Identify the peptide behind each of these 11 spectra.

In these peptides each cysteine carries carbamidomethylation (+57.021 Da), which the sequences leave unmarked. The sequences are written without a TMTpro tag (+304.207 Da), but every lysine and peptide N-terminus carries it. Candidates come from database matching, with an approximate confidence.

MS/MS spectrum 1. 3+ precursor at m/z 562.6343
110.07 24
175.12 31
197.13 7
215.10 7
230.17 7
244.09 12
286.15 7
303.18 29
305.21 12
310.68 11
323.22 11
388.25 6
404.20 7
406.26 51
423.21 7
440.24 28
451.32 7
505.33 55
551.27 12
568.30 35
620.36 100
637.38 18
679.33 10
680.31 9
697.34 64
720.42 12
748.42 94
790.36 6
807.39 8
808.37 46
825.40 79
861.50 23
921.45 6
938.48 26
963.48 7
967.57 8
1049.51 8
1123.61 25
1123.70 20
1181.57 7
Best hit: TVDQLQEQHQR (99%)
Modified residues: only the fixed ones; Molecular formula: C64[13C]7H117N21[15N]2O24; Monoisotopic mass: 1684.8817 Da; Error: -0.4 ppm; Matched intensity: 86%; Taxon: Python bivittatus; Neutral mass: 1684.881 Da; Stretches of unproven order: none
Peak annotations:
175.12 → y(1) +R
303.18 → y(2) +Q
440.24 → y(3) +H
568.30 → y(4) +Q
697.34 → y(5) +E
825.40 → y(6) +Q
938.48 → y(7) +L
1181.57 → y(9) +DQ
406.26 → b(1) +T
505.33 → b(2) +V
620.36 → b(3) +D
748.42 → b(4) +Q
861.50 → b(5) +L
286.15 → y(2)-NH3
423.21 → y(3)-NH3
551.27 → y(4)-NH3
679.33 → y(5)-H2O
680.31 → y(5)-NH3
807.39 → y(6)-H2O
808.37 → y(6)-NH3
404.20 → y(6)-H2O^2
921.45 → y(7)-NH3
1049.51 → y(8)-NH3
720.42 → a(4)
215.10 → internal-VD
244.09 → internal-DQ
110.07 → imm H
305.21 → intact tag

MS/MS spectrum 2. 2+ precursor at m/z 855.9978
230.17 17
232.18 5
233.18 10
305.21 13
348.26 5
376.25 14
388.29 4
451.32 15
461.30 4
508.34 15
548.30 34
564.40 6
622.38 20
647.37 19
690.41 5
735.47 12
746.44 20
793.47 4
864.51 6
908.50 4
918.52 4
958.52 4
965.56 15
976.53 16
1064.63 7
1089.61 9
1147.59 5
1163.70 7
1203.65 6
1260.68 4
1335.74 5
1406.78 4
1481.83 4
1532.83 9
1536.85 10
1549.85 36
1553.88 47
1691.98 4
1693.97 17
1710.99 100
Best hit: AGDVVTEINGK (99%)
Modified residues: only the fixed ones; Molecular formula: C62[13C]14H129N15[15N]4O24; Monoisotopic mass: 1709.9809 Da; Error: +0.1 ppm; Matched intensity: 63%; Taxon: Python bivittatus; Neutral mass: 1709.981 Da; Stretches of unproven order: G2-D3
Peak annotations:
451.32 → y(1) +K
508.34 → y(2) +G
622.38 → y(3) +N
735.47 → y(4) +I
864.51 → y(5) +E
965.56 → y(6) +T
1064.63 → y(7) +V
1163.70 → y(8) +V
1335.74 → y(10) +GD
376.25 → b(1) +A
548.30 → b(3) +GD
647.37 → b(4) +V
746.44 → b(5) +V
976.53 → b(7) +TE
1089.61 → b(8) +I
1203.65 → b(9) +N
1260.68 → b(10) +G
958.52 → b(7)-H2O
348.26 → a(1)
1710.99 → precursor
305.21 → intact tag

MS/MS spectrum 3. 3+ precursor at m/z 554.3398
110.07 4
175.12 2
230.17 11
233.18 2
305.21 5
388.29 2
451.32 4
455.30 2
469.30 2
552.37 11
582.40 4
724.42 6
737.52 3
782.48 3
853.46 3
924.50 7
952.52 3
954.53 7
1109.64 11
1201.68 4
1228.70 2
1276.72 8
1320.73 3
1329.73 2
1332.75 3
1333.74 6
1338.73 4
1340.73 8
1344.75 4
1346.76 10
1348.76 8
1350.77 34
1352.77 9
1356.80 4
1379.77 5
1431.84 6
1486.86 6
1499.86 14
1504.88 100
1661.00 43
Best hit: KAEGDTK (90%)
Modified residues: only the fixed ones; Molecular formula: C54[13C]21H128N12[15N]6O22; Monoisotopic mass: 1659.9977 Da; Error: -0.1 ppm; Matched intensity: 25%; Taxon: Python bivittatus; Neutral mass: 1659.998 Da; Stretches of unproven order: G4-D5
Peak annotations:
451.32 → y(1) +K
552.37 → y(2) +T
724.42 → y(4) +GD
853.46 → y(5) +E
924.50 → y(6) +A
737.52 → b(1) +K
469.30 → b(3)^2 +AE
1109.64 → b(5) +GD
1661.00 → precursor
305.21 → intact tag

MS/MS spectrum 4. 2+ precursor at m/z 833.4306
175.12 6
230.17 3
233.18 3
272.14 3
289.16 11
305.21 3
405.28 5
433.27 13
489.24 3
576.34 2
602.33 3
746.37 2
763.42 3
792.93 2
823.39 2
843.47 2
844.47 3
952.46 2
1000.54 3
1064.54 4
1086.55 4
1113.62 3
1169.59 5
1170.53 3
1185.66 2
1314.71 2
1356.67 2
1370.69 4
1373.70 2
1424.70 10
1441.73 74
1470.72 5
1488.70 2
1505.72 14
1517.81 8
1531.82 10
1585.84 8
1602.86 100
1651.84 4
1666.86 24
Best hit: QM(+15.99)NEQLLAENR (99%)
Modified residues: oxidation on M2; Molecular formula: C62[13C]7H117N19[15N]2O24S; Monoisotopic mass: 1664.8477 Da; Error: -0.6 ppm; Matched intensity: 19%; Taxon: Python bivittatus; Neutral mass: 1664.847 Da; Stretches of unproven order: N3-E4, Q5-L6, A8-E9
Peak annotations:
175.12 → y(1) +R
289.16 → y(2) +N
489.24 → y(4) +AE
602.33 → y(5) +L
843.47 → y(7) +QL
1086.55 → y(9) +NE
433.27 → b(1) +Q
823.39 → b(4) +M(+15.99)NE
1064.54 → b(6) +QL
272.14 → y(2)-NH3
1169.59 → y(10)-CH4SO
1000.54 → b(6)-CH4SO
1113.62 → b(7)-CH4SO
405.28 → a(1)
305.21 → intact tag

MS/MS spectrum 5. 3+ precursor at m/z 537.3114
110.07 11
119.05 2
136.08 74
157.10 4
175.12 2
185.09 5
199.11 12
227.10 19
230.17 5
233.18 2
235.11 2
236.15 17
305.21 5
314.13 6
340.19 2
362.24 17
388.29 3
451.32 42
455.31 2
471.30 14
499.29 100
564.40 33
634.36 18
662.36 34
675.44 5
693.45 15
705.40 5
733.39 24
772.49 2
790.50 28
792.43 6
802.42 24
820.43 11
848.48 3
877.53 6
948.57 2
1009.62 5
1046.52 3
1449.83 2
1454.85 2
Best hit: GHYASPEIK (99%)
Modified residues: only the fixed ones; Molecular formula: C61[13C]14H118N14[15N]4O20; Monoisotopic mass: 1608.9121 Da; Error: +0.2 ppm; Matched intensity: 92%; Taxon: Python bivittatus; Neutral mass: 1608.912 Da; Stretches of unproven order: none
Peak annotations:
451.32 → y(1) +K
564.40 → y(2) +I
693.45 → y(3) +E
790.50 → y(4) +P
877.53 → y(5) +S
948.57 → y(6) +A
362.24 → b(1) +G
499.29 → b(2) +H
662.36 → b(3) +Y
733.39 → b(4) +A
820.43 → b(5) +S
1046.52 → b(7) +PE
675.44 → y(3)-H2O
772.49 → y(4)-H2O
802.42 → b(5)-H2O
471.30 → a(2)
634.36 → a(3)
705.40 → a(4)
792.43 → a(5)
157.10 → internal-SP-CO
185.09 → internal-SP
199.11 → internal-PE-CO
227.10 → internal-PE
235.11 → internal-YA
314.13 → internal-SPE
340.19 → internal-PEI
110.07 → imm H
136.08 → imm Y
305.21 → intact tag

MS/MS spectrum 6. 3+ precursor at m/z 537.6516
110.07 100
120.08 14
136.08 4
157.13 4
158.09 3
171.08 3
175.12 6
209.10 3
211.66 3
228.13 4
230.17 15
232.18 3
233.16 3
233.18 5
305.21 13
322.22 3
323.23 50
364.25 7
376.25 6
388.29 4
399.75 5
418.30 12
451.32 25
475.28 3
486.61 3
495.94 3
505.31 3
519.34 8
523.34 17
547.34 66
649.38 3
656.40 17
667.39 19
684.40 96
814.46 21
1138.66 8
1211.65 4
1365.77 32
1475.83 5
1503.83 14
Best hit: LEHLFESK (99%)
Modified residues: only the fixed ones; Molecular formula: C62[13C]14H121N13[15N]4O20; Monoisotopic mass: 1609.9325 Da; Error: +0.3 ppm; Matched intensity: 64%; Taxon: Python bivittatus; Neutral mass: 1609.933 Da; Stretches of unproven order: E6-S7
Peak annotations:
451.32 → y(1) +K
667.39 → y(3) +ES
814.46 → y(4) +F
418.30 → b(1) +L
547.34 → b(2) +E
684.40 → b(3) +H
649.38 → y(3)-H2O
519.34 → a(2)
656.40 → a(3)
110.07 → imm H
120.08 → imm F
305.21 → intact tag

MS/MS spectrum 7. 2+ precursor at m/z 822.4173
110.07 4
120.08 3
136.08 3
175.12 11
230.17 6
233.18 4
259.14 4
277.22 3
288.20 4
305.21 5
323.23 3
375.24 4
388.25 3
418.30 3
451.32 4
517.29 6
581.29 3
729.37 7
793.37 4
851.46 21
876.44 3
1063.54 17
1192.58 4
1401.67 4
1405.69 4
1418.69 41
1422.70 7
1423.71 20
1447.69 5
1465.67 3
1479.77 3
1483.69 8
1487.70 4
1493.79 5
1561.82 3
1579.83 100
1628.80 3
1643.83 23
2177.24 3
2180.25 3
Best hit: M(+15.99)EPDFLSEVTR (99%)
Modified residues: oxidation on M1; Molecular formula: C65[13C]7H115N15[15N]2O24S; Monoisotopic mass: 1642.8197 Da; Error: +0.2 ppm; Matched intensity: 31%; Taxon: Python bivittatus; Neutral mass: 1642.820 Da; Stretches of unproven order: P3-D4, F5-E8, V9-T10
Peak annotations:
175.12 → y(1) +R
375.24 → y(3) +VT
851.46 → y(7)
1063.54 → y(9) +PD
1192.58 → y(10) +E
581.29 → b(2) +M(+15.99)E
793.37 → b(4) +PD
259.14 → y(2)-NH3
517.29 → b(2)-CH4SO
729.37 → b(4)-CH4SO
876.44 → b(5)-CH4SO
1643.83 → precursor
120.08 → imm F
305.21 → intact tag

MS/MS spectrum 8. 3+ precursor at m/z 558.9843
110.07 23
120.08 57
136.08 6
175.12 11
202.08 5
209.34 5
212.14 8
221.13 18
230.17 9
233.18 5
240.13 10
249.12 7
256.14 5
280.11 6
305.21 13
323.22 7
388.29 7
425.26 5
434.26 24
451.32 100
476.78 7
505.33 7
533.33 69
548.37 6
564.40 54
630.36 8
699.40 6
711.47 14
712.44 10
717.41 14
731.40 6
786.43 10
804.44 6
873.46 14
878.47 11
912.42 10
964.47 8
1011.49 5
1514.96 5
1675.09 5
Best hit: EVPSSCFLK (99%)
Modified residues: only the fixed ones; Molecular formula: C63[13C]14H125N13[15N]4O21S; Monoisotopic mass: 1673.9308 Da; Error: +0.2 ppm; Matched intensity: 63%; Taxon: Python bivittatus; Neutral mass: 1673.931 Da; Stretches of unproven order: P3-S4
Peak annotations:
451.32 → y(1) +K
564.40 → y(2) +L
711.47 → y(3) +F
434.26 → b(1) +E
533.33 → b(2) +V
717.41 → b(4) +PS
804.44 → b(5) +S
964.47 → b(6) +C
699.40 → b(4)-H2O
786.43 → b(5)-H2O
505.33 → a(2)
120.08 → imm F
305.21 → intact tag

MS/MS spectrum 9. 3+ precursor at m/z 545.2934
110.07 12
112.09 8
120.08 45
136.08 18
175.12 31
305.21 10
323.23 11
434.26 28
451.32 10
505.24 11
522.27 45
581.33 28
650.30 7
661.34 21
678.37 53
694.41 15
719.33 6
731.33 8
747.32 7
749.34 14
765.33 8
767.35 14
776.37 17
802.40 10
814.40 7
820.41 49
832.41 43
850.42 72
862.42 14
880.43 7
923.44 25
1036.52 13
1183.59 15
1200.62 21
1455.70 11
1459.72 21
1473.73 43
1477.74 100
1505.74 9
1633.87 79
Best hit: EFLFDRPYSR (99%)
Modified residues: only the fixed ones; Molecular formula: C70[13C]7H113N17[15N]2O20; Monoisotopic mass: 1632.8585 Da; Error: -0.1 ppm; Matched intensity: 50%; Taxon: Python bivittatus; Neutral mass: 1632.858 Da; Stretches of unproven order: F4-D5, P7-S9
Peak annotations:
175.12 → y(1) +R
522.27 → y(4) +PYS
678.37 → y(5) +R
1200.62 → y(9)
434.26 → b(1) +E
581.33 → b(2) +F
694.41 → b(3) +L
505.24 → y(4)-NH3
661.34 → y(5)-NH3
776.37 → y(6)-NH3
923.44 → y(7)-NH3
1036.52 → y(8)-NH3
1183.59 → y(9)-NH3
1633.87 → precursor
112.09 → imm R-NH3
120.08 → imm F
136.08 → imm Y
305.21 → intact tag

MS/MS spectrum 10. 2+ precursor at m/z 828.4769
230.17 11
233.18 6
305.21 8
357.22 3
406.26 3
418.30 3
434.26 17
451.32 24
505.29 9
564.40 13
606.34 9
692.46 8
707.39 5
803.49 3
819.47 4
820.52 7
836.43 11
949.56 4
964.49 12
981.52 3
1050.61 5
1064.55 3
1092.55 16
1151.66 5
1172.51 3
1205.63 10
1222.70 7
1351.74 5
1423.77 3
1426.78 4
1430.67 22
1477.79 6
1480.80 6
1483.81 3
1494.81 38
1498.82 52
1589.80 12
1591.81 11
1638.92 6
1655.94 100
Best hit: EATTEQQLK (99%)
Modified residues: only the fixed ones; Molecular formula: C59[13C]14H124N14[15N]4O24; Monoisotopic mass: 1654.9387 Da; Error: +0.3 ppm; Matched intensity: 59%; Taxon: Python bivittatus; Neutral mass: 1654.939 Da; Stretches of unproven order: none
Peak annotations:
451.32 → y(1) +K
564.40 → y(2) +L
692.46 → y(3) +Q
820.52 → y(4) +Q
949.56 → y(5) +E
1050.61 → y(6) +T
1151.66 → y(7) +T
1222.70 → y(8) +A
434.26 → b(1) +E
505.29 → b(2) +A
606.34 → b(3) +T
707.39 → b(4) +T
836.43 → b(5) +E
964.49 → b(6) +Q
1092.55 → b(7) +Q
1205.63 → b(8) +L
803.49 → y(4)-NH3
406.26 → a(1)
1064.55 → a(7)
819.47 → precursor-H2O^2
1655.94 → precursor
305.21 → intact tag

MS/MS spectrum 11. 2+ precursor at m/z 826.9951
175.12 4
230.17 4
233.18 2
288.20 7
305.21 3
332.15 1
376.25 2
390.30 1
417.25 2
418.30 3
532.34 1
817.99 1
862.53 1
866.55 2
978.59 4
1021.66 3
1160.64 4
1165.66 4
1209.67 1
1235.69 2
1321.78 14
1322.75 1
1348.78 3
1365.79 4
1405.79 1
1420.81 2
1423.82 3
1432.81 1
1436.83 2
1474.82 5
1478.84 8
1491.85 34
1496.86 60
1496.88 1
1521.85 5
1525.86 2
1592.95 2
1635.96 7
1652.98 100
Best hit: LQEKEELR (90%)
Modified residues: only the fixed ones; Molecular formula: C60[13C]14H127N15[15N]4O22; Monoisotopic mass: 1651.9754 Da; Error: +0.1 ppm; Matched intensity: 42%; Taxon: Python bivittatus; Neutral mass: 1651.976 Da; Stretches of unproven order: Q2-E3, K4-E5
Peak annotations:
175.12 → y(1) +R
288.20 → y(2) +L
417.25 → y(3) +E
978.59 → y(5) +KE
1235.69 → y(7) +QE
418.30 → b(1) +L
1365.79 → b(6)
390.30 → a(1)
817.99 → precursor-H2O^2
1652.98 → precursor
305.21 → intact tag

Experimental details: The sample is from Python bivittatus. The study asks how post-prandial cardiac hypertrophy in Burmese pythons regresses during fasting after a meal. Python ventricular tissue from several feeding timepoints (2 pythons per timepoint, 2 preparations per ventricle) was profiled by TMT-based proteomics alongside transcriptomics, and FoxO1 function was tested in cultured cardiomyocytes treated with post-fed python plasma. Cleaved with trypsin. Analysis was carried out on Q Exactive HF-X. Processing: isotope clusters collapsed and converted to charge 1; other peaks left as measured.